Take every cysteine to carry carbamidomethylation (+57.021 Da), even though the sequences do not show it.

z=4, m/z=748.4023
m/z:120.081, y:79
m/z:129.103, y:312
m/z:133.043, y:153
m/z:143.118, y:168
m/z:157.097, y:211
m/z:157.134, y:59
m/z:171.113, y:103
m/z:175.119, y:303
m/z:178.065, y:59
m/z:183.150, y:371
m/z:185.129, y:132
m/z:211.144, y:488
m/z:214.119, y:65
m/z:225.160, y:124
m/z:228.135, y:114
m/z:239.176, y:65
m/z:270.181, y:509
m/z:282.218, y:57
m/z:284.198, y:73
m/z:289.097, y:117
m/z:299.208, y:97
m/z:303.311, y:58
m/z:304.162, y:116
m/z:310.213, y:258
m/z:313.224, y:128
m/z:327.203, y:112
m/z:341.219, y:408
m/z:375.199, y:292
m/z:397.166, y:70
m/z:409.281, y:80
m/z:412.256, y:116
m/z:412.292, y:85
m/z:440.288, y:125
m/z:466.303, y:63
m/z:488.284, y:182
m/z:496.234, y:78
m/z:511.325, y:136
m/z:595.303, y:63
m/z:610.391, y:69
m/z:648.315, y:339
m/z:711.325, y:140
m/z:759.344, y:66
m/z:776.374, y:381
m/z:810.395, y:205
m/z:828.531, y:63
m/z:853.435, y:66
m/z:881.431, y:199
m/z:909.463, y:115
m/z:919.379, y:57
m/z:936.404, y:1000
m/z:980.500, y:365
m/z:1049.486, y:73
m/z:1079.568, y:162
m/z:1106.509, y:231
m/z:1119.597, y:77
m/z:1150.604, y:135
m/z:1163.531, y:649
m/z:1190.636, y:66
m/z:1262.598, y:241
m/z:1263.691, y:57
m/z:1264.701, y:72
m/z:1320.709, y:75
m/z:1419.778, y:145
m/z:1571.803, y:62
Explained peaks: 936.404 -> y7 | 1163.531 -> y10 | 270.181 -> b3 | 211.144 -> internal PL | 341.219 -> b4 | 776.374 -> y6 | 183.150 -> internal PL-CO | 648.315 -> y5 | 129.103 -> a2 | 175.119 -> y1 | 375.199 -> y3 | 310.213 -> internal VPL | 1262.598 -> y11 | 1106.509 -> y9 | 157.097 -> b2 | 488.284 -> y4 | 143.118 -> internal AV-CO | 133.043 -> C(cam) immonium | 1419.778 -> b14 | 511.325 -> b6 | 185.129 -> internal LA | 313.224 -> a4 | 440.288 -> b5 | 289.097 -> internal CQ | 304.162 -> y2 | 228.135 -> internal QV | 327.203 -> internal VGGI | 171.113 -> internal AV | 412.292 -> a5 | 409.281 -> internal VVPL | 496.234 -> internal VCHV | 1320.709 -> b13 | 284.198 -> internal VLA | 1049.486 -> y8 | 397.166 -> internal VCH | 610.391 -> b7 | 759.344 -> y6-NH3 | 214.119 -> internal VGG | 466.303 -> internal PLVVG | 1571.803 -> y14 | 157.134 -> internal LA-CO | 919.379 -> y7-NH3
Peptide: GVLAVAVSQVCHVVPLVVGGICQCLAER (prob. 0.99)
PTMs: only the fixed ones
Elemental formula: C129H220N38O37S3
Monoisotopic mass: 2989.5664 Da
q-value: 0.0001
Protein's organism: Mus musculus

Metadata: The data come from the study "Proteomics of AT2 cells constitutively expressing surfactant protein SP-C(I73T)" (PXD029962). The material is from Mus musculus. Sample conditions: strain: C57BL/6J; material: isolated lung alveolar type 2 cells; genotype: Sftpc I73T knock-in (I73T/CreERT). Cleavage enzyme: trypsin. Mass spectrometer: Q Exactive HF. Fragmentation method: HCD.